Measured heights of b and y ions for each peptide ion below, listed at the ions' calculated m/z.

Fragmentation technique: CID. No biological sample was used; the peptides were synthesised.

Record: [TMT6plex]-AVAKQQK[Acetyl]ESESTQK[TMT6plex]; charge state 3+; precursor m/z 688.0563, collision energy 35
252.6708 (20) [y2(2+)] 300.2076 (70) [b4(2+)] 301.2073 (90) [b1] 303.1946 (20) [y3(2+)]
346.7107 (10) [y4(2+)] 364.2368 (30) [b5(2+)] 376.2757 (590) [y1] 400.2757 (200) [b2]
411.2319 (60) [y5(2+)] 428.2661 (170) [b6(2+)] 454.7480 (10) [y6(2+)] 471.3128 (260) [b3]
504.3343 (1000) [y2] 513.3189 (510) [b7(2+)] 519.2692 (80) [y7(2+)] 577.8402 (670) [b8(2+)]
599.4078 (380) [b4] 604.3220 (180) [y8(2+)] 605.3820 (810) [y3] 621.3562 (420) [b9(2+)]
668.3513 (290) [y9(2+)] 692.4140 (190) [y4] 727.4664 (210) [b5] 729.3935 (510) [b11(2+)]
732.3806 (70) [y10(2+)] 779.9174 (230) [b12(2+)] 796.4281 (60) [y11(2+)] 821.4566 (350) [y5]
831.9467 (40) [y12(2+)] 843.9467 (510) [b13(2+)] 855.5250 (260) [b6] 881.4808 (50) [y13(2+)]
908.4886 (750) [y6] 1025.6305 (80) [b7] 1037.5312 (450) [y7] 1154.6731 (50) [b8]
1207.6367 (100) [y8] 1241.7051 (10) [b9] 1335.6953 (10) [y9] 1370.7477 (20) [b10]

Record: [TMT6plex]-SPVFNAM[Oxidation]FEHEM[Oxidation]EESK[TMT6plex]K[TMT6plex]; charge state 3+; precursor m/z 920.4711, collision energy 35
746.3975 (500) [y8(2+)] 884.4530 (1000) [y10(2+)] 1222.1056 (500) [y16(2+)]

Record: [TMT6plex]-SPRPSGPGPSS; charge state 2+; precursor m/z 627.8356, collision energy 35
290.1347 (170) [y3] 317.2022 (500) [b1] 347.1561 (60) [y4] 377.7241 (60) [b5(2+)]
406.2348 (140) [b6(2+)] 414.2550 (40) [b2] 421.2118 (10) [y9(2+)] 444.2089 (370) [y5]
454.7612 (60) [b7(2+)] 469.7382 (50) [y10(2+)] 483.2719 (320) [b8(2+)] 501.2303 (220) [y6]
531.7983 (330) [b9(2+)] 570.3561 (380) [b3] 575.3143 (1000) [b10(2+)] 588.2624 (110) [y7]
667.4089 (90) [b4] 685.3151 (270) [y8] 754.4409 (80) [b5] 811.4623 (160) [b6]
841.4163 (60) [y9] 908.5151 (20) [b7] 938.4690 (880) [y10] 965.5366 (100) [b8]
1062.5894 (70) [b9]